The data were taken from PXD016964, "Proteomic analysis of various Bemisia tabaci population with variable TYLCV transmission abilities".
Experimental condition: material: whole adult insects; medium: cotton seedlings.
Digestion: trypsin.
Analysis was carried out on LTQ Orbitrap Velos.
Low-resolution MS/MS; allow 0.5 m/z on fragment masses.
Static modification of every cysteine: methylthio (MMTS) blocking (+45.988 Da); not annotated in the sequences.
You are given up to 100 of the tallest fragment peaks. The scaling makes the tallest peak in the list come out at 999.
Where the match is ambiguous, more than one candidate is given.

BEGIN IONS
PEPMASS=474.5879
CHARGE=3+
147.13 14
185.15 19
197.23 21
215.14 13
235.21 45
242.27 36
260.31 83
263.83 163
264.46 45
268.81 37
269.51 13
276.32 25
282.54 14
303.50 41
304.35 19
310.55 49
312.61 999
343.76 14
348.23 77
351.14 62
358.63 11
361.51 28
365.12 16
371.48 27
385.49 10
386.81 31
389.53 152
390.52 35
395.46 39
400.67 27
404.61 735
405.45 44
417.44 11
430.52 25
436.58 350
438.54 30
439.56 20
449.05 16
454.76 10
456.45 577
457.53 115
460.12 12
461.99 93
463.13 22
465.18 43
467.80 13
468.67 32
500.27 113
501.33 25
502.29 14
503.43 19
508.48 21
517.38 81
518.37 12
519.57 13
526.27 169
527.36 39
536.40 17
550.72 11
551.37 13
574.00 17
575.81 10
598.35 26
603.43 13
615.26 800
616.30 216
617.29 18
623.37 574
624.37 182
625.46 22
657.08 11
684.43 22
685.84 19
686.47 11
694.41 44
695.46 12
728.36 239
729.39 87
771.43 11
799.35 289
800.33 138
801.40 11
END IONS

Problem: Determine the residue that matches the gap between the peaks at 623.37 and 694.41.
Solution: Taking the difference yields 71.04, in agreement with alanine (A), residue mass 71.04.

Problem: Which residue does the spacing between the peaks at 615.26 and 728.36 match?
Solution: The gap equals 113.10 and corresponds to leucine or isoleucine (L/I), which has a residue mass of 113.08.

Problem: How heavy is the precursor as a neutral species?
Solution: 1420.742 Da [(m/z − 1.00728) × 3].

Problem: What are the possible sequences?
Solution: DRLDDIAPHLTR - 0.99

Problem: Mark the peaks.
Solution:
b5 615.26
y7(2+) 404.61
y5 623.37
y11(3+) 436.58
b7 799.35
b6 728.36
b5 iso1 616.30
y4 526.27
y4(2+) 263.83
b7 iso1 800.33
b4 500.27
y8(2+) 461.99
b6 iso1 729.39
b9(2+) 517.38
y6 694.41
y4 iso1 527.36
b5-NH3 598.35
y2 276.32
b4 iso1 501.33
y6 iso1 695.46